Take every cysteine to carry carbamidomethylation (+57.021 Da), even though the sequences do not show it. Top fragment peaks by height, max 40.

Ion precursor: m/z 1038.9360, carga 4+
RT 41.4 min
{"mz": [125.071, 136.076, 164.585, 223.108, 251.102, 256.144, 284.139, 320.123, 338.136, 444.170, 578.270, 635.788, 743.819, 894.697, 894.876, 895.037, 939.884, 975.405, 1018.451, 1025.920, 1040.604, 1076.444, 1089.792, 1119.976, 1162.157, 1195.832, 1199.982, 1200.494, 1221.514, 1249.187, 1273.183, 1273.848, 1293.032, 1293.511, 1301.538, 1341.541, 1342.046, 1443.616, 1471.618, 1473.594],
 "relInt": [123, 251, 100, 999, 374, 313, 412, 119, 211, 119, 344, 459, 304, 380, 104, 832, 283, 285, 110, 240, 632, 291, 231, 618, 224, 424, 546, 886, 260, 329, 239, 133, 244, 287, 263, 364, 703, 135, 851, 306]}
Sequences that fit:
- SYSACTTDGRSDGLPWCSTTANYDTDDRFGFCPSER | good
Modified residues: only the fixed ones
Formula: C172H250N50O65S3
Error: +4.6 ppm
Matched intensity: 77%
Cleavages seen: 14 of 35
Species: Homo sapiens
Residues the ladder does not order: S1-Y2, A4-D8, G9-L14, N22-D24, T25-D26, R28-R36
Fragment ions:
  136.076 imm(Y)
  223.108 a2
  251.102 b2
  256.144 internal-PW-CO
  284.139 internal-PW
  320.123 b3-H2O
  338.136 b3
  444.170 internal-PWC
  578.270 y9²⁺
  635.788 y10²⁺
  743.819 y12²⁺
  894.697 y22³⁺
  895.037 y22³⁺ M+1
  939.884 y15²⁺
  975.405 y16²⁺
  1025.920 y17²⁺
  1076.444 y18²⁺
  1089.792 y28³⁺
  1119.976 y19²⁺
  1199.982 y20²⁺
  1200.494 y20²⁺ M+1
  1293.032 y21²⁺
  1301.538 y34³⁺
  1341.541 y22²⁺
  1342.046 y22²⁺ M+1
  1443.616 a14
  1471.618 b14

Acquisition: Species: Homo sapiens. Cleavage enzyme: trypsin. Fragmentation mode: HCD.